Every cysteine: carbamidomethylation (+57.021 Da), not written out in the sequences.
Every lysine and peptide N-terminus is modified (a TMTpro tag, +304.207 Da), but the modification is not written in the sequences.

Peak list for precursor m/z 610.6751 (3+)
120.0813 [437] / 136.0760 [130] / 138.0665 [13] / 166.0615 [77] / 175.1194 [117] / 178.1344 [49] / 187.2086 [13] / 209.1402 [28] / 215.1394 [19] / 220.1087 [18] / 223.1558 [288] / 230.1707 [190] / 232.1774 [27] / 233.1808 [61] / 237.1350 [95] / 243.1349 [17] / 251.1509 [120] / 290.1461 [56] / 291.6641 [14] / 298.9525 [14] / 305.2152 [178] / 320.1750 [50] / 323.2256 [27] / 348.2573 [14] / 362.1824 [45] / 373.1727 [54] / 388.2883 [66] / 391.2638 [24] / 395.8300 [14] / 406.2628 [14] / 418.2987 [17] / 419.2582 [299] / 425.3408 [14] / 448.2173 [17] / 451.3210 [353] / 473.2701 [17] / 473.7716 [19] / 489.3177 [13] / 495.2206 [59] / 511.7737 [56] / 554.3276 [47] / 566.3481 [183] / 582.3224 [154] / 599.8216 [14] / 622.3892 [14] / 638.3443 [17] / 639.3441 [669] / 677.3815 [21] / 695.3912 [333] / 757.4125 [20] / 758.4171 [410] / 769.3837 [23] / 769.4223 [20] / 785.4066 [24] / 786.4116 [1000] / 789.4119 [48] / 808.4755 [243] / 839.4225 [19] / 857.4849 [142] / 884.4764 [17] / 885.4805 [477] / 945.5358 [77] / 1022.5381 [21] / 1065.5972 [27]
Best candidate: NYGFVHIEDK, probability 0.99
PTMs: only the fixed ones
Chemical formula: C72[13C]14H130N16[15N]4O23
Error: +3.6 ppm
Matched intensity: 83%
Cleavages seen: 9 of 9
Order taken from the database: none
Peak annotations:
120.0813 [437] <Imm-F> / 136.0760 [130] <Imm-Y> / 138.0665 [13] <?> / 166.0615 [77] <?> / 175.1194 [117] <?> / 178.1344 [49] <?> / 187.2086 [13] <?> / 209.1402 [28] <int(VH-CO)> / 215.1394 [19] <int(IE-CO)> / 220.1087 [18] <?> / 223.1558 [288] <int(HI-CO)> / 230.1707 [190] <?> / 232.1774 [27] <?> / 233.1808 [61] <?> / 237.1350 [95] <int(VH)> / 243.1349 [17] <int(IE)> / 251.1509 [120] <int(HI)> / 290.1461 [56] <?> / 291.6641 [14] <?> / 298.9525 [14] <?> / 305.2152 [178] <tag ion> / 320.1750 [50] <?> / 323.2256 [27] <?> / 348.2573 [14] <?> / 362.1824 [45] <?> / 373.1727 [54] <?> / 388.2883 [66] <?> / 391.2638 [24] <a1> / 395.8300 [14] <?> / 406.2628 [14] <?> / 418.2987 [17] <?> / 419.2582 [299] <b1> / 425.3408 [14] <?> / 448.2173 [17] <?> / 451.3210 [353] <y1> / 473.2701 [17] <y5(2+)> / 473.7716 [19] <y5(2+)+i> / 489.3177 [13] <?> / 495.2206 [59] <int(HIED)> / 511.7737 [56] <b6(2+)> / 554.3276 [47] <a2> / 566.3481 [183] <y2> / 582.3224 [154] <b2> / 599.8216 [14] <?> / 622.3892 [14] <?> / 638.3443 [17] <?> / 639.3441 [669] <b3> / 677.3815 [21] <y3-H2O> / 695.3912 [333] <y3> / 757.4125 [20] <?> / 758.4171 [410] <a4> / 769.3837 [23] <b4-NH3> / 769.4223 [20] <?> / 785.4066 [24] <?> / 786.4116 [1000] <b4> / 789.4119 [48] <?> / 808.4755 [243] <y4> / 839.4225 [19] <?> / 857.4849 [142] <a5> / 884.4764 [17] <?> / 885.4805 [477] <b5> / 945.5358 [77] <y5> / 1022.5381 [21] <b6> / 1065.5972 [27] <?>

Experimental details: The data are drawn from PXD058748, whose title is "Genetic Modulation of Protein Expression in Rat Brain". Organism(s): Rattus norvegicus. The sample: material: whole brain. Protease used: trypsin. Instrument: Orbitrap Fusion, HCD.